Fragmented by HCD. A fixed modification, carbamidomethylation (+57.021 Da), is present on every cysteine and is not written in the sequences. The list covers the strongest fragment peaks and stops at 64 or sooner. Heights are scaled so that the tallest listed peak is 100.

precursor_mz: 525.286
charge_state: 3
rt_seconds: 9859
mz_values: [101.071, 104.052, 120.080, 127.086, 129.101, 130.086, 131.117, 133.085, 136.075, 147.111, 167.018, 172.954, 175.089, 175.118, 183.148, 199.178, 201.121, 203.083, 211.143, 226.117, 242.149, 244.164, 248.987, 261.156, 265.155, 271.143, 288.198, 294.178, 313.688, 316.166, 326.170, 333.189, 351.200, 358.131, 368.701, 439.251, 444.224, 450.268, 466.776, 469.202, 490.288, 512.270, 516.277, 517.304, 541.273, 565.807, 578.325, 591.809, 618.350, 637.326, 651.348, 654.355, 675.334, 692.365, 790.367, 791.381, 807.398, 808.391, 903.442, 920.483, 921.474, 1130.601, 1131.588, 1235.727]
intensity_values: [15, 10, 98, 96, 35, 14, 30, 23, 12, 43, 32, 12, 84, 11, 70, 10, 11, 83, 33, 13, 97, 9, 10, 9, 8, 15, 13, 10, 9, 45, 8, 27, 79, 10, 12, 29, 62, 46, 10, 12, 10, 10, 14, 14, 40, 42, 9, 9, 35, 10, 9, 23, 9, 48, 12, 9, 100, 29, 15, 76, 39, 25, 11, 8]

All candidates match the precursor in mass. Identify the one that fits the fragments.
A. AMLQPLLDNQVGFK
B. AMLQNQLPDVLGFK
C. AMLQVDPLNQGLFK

AMLQPLLDNQVGFK, listed as A. The b and y ion matches total 15 for A, 8 for B and 8 for C.

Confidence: 90%
Fragment assignments:
ion	m/z
Imm-Q	101.07
Imm-M	104.05
Imm-F	120.08
y1-18	129.10
y1-17	130.09
y1	147.11
a2	175.09
internal-PL-28	183.15
b2	203.08
internal-PL	211.14
internal-QP	226.12
internal-LQ	242.15
y2	294.18
b3	316.17
y3-18	333.19
y3	351.20
internal-DNQ	358.13
internal-PLLD	439.25
b4	444.22
y4	450.27
b5	541.27
y10^2	565.81
y5	578.33
b6-17	637.33
b6	654.36
y6-17	675.33
y6	692.37
y7-17	790.37
y7	807.40
y8-17	903.44
y8	920.48
y10	1130.60